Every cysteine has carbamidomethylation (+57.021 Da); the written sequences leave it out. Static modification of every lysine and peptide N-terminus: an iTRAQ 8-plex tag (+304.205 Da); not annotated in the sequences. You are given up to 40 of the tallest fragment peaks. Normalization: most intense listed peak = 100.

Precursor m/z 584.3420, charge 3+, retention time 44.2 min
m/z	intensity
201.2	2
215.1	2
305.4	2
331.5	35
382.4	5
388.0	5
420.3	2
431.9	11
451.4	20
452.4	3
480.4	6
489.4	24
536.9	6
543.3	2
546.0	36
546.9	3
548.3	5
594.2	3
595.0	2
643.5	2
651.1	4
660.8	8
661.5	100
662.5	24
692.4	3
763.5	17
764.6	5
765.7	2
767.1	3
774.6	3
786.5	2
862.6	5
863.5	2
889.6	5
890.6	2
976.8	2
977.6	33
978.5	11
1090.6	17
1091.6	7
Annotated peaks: 331.5 = y3++, 382.4 = b5++, 388.0 = y4++, 420.3 = b1, 431.9 = b6++, 451.4 = y1, 452.4 = y1 M+1, 480.4 = b7-H2O++, 489.4 = b7++, 536.9 = b8-H2O++, 546.0 = b8++, 548.3 = b2, 643.5 = y3-H2O, 651.1 = b10++, 661.5 = y3, 662.5 = y3 M+1, 692.4 = b4, 763.5 = b5, 764.6 = b5 M+1, 774.6 = y4, 862.6 = b6, 863.5 = b6 M+1, 889.6 = y5, 890.6 = y5 M+1, 977.6 = b7, 978.5 = b7 M+1, 1090.6 = b8, 1091.6 = b8 M+1
Proposed peptide: DQSGAVDLPLK
ID confidence: near certain
Mods: only the fixed ones
Precursor mass error: -2.5 ppm
Bond coverage: 8 of 10
Precursor neutral mass: 1750.004 Da

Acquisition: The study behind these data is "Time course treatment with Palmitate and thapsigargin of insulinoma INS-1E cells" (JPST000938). The sample is from Rattus rattus. Protease used: trypsin. Instrument and fragmentation method: LTQ Orbitrap Velos, CID. Fragment masses are of low resolution, good to about 0.5 m/z.